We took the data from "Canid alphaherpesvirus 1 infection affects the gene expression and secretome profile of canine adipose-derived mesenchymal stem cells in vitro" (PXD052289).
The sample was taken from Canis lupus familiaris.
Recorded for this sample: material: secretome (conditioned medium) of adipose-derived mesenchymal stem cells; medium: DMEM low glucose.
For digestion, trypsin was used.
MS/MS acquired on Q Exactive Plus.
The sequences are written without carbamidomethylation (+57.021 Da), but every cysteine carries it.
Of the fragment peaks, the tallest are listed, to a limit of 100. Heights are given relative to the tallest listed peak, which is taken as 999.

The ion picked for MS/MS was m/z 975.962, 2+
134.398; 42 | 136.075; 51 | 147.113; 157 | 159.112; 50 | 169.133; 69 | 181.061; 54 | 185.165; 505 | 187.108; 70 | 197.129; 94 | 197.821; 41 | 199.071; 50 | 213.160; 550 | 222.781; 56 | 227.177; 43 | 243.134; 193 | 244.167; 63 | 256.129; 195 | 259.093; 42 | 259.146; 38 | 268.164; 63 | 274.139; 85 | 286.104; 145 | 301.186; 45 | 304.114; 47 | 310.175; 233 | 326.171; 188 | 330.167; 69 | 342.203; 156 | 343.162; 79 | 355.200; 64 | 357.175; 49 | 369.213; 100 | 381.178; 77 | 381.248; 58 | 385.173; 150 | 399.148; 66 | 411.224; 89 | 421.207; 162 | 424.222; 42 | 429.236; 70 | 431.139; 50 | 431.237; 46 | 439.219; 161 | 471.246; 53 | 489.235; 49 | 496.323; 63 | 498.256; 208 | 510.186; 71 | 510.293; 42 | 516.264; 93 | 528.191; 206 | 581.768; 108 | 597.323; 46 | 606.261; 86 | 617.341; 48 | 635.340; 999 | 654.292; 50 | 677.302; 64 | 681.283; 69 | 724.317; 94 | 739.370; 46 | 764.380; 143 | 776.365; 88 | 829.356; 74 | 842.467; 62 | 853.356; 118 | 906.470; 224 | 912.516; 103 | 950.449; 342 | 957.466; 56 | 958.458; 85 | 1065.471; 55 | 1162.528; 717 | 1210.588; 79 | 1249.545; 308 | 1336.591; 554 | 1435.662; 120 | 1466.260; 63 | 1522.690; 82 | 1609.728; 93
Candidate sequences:
* VLESSVSSPDGEEPVEYK, probability 99%
Mods: none; Elemental formula: C84H131N19O34; Monoisotopic mass: 1949.9106 Da; Matched intensity: 73%; Cleavages seen: 14 of 17; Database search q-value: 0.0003; Precursor neutral mass: 1949.909 Da; Order not fixed by the main ion series: V1-L2, G11-E12, P14-V15
Assigned peaks:
ion	m/z
y1	147.11
y2	310.18
y3	439.22
y5	635.34
y6	764.38
y8	950.45
y9	1065.47
y10	1162.53
y10^2+	581.77
y11	1249.55
y12	1336.59
y13	1435.66
y14	1522.69
y15	1609.73
b2	213.16
b3	342.20
b4	429.24
b5	516.26
y3-18	421.21
b4-18	411.22
b5-18	498.26
b6-18	597.32
a2	185.17
int SV-28	159.11
int PV-28	169.13
int SV	187.11
int PV	197.13
int LE	243.13
int SSV-18	256.13
int EE	259.09
int SSV	274.14
int ESS-18	286.10
int ESS	304.11
int EPV	326.17
int LES	330.17
int PDGE	399.15
int DGEE	431.14
int PVEY	489.24
int PDGEE	528.19
immonium Y	136.08